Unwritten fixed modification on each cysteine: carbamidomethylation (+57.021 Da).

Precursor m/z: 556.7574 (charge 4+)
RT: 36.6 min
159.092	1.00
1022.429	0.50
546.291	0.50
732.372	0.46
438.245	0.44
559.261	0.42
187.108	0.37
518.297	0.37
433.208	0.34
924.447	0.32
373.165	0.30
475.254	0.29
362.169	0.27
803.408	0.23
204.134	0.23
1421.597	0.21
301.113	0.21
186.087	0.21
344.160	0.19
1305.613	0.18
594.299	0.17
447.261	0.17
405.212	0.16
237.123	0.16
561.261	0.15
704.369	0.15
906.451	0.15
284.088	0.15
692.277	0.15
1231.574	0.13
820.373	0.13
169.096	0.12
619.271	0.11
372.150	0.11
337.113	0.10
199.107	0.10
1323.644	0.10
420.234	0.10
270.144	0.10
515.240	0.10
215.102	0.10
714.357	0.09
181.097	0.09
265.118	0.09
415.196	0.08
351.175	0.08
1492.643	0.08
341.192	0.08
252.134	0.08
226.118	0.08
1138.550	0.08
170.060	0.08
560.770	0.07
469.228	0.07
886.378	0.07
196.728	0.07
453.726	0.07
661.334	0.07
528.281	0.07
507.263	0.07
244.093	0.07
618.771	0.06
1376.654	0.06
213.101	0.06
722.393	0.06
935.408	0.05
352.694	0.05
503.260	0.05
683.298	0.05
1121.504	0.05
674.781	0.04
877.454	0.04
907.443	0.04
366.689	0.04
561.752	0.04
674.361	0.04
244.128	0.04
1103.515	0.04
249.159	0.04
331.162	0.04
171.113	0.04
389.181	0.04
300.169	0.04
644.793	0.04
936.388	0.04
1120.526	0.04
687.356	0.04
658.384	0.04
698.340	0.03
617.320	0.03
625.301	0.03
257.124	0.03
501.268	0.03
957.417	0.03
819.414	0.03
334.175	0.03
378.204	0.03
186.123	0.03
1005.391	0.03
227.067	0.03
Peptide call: APTYIWAGQDVSDKSS(ph)PHGK (good)
Modifications: phosphorylation on S16
Elemental formula: C95H143N26O34P
Mass error: +0.3 ppm
Intensity explained: 70%
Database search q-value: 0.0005
Taxon: Sordaria macrospora
Measured neutral mass: 2223.000 Da
Stretches of unproven order: A1-P2, G8-Q9, S15-S16, G19-K20
Fragment annotation: 204.134 = y2, 341.192 = y3, 438.245 = y4, 692.277 = y6, 820.373 = y7, 935.408 = y8, 1022.429 = y9, 1121.504 = y10, 618.771 = y11^2+, 1421.597 = y13, 1492.643 = y14, 169.096 = b2, 270.144 = b3, 433.208 = b4, 546.291 = b5, 732.372 = b6, 803.408 = b7, 1103.515 = b10, 186.123 = y2-H2O, 187.108 = y2-NH3, 420.234 = y4-H2O, 507.263 = y5-H3PO4, 594.299 = y6-H3PO4, 722.393 = y7-H3PO4, 924.447 = y9-H3PO4, 1138.550 = y11-H3PO4, 252.134 = b3-H2O, 415.196 = b4-H2O, 528.281 = b5-H2O, 714.357 = b6-H2O, 405.212 = a4, 518.297 = a5, 171.113 = int(PT-CO), 181.097 = int(PT-H2O), 186.087 = int(GQ), 199.107 = int(PT), 215.102 = int(DV), 237.123 = int(TY-CO), 244.093 = int(QD), 244.128 = int(DK), 257.124 = int(AGQ), 265.118 = int(TY), 300.169 = int(IW), 301.113 = int(GQD), 331.162 = int(SDK), 344.160 = int(PTY-H2O), 362.169 = int(PTY), 372.150 = int(AGQD), 378.204 = int(TYI), 475.254 = int(PTYI), 661.334 = int(PTYIW), 159.092 = immonium W

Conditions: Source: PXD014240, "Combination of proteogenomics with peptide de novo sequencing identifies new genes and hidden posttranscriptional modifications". Organism: Sordaria macrospora. Experimental condition: strain: R19027 (wild type); genotype: wild type; genome: PRJNA391581; material: mycelium; time: 7 days; medium: BMM liquid medium; method: trypsin digestion, pH 8. Peptides were generated by digestion with trypsin.